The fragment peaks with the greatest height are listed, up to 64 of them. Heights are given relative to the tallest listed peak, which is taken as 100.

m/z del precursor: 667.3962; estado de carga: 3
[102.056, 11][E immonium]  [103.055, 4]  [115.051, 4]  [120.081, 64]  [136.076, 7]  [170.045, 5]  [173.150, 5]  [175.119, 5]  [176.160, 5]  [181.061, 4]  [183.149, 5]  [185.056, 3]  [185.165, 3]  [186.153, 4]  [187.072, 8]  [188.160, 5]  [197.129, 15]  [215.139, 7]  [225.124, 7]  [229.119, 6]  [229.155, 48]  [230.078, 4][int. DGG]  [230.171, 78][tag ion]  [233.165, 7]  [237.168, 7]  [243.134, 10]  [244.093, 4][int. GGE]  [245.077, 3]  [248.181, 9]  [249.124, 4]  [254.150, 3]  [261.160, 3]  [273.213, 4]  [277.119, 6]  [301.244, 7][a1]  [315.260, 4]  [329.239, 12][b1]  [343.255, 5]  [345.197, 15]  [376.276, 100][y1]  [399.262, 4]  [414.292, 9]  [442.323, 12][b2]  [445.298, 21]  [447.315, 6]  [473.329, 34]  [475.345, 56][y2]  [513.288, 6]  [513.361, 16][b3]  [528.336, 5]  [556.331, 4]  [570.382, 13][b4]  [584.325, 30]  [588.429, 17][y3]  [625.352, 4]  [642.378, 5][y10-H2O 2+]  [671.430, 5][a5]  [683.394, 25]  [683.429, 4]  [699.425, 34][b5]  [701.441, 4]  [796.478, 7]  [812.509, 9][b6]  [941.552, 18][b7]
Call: [+229.1629]-VLAGELELDGGEIVK[+229.1629], 99%
Modified residues: a TMT 6/10/11-plex tag on the N-terminus and a TMT 6/10/11-plex tag on K15; Chemical formula: C84[13C]8H156N18[15N]2O28; Explained intensity: 47%; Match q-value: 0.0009; Measured neutral mass: 1999.167 Da; Order taken from the database: L8-E12

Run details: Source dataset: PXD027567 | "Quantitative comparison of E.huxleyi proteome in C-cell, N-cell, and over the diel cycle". The biological source of the sample is Emiliania huxleyi. Proteins were digested with trypsin. Spectra were recorded on Q Exactive HF using HCD fragmentation.